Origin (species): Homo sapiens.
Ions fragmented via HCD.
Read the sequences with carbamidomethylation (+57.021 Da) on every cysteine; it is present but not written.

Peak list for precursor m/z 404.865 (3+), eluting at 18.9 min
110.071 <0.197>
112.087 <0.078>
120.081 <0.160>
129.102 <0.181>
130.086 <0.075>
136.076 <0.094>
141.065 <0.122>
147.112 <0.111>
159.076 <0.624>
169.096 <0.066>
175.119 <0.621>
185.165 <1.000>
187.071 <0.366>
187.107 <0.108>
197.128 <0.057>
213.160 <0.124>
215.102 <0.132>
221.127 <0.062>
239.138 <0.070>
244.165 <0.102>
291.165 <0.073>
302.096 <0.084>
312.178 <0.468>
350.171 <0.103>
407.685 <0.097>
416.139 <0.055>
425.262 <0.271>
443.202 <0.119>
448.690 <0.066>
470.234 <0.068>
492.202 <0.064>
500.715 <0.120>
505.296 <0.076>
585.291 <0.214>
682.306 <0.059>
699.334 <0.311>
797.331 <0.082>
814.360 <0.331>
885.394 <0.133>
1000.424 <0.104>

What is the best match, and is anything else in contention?
#1 LVDADNCLHR (0.99)

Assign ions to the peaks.
110.071 -> immonium H; 112.087 -> immonium R-NH3; 159.076 -> int(DA-CO); 175.119 -> y1; 185.165 -> a2; 187.071 -> int(DA); 187.107 -> int(VD-CO); 213.160 -> b2; 215.102 -> int(VD); 302.096 -> int(DAD); 312.178 -> y2; 350.171 -> y5^2+; 407.685 -> y6^2+; 416.139 -> int(DADN); 425.262 -> y3; 443.202 -> y7^2+; 492.202 -> y8-NH3^2+; 500.715 -> y8^2+; 585.291 -> y4; 682.306 -> y5-NH3; 699.334 -> y5; 797.331 -> y6-NH3; 814.360 -> y6; 885.394 -> y7; 1000.424 -> y8

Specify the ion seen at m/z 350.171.
Peak m/z 350.171 -> y5^2+: the last 5 residues (NCLHR), charge 2+.

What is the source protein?
Constitutive coactivator of PPAR-gamma-like protein 1 (FAM120A, Q9NZB2), residues 47 to 56.

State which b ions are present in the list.
b2.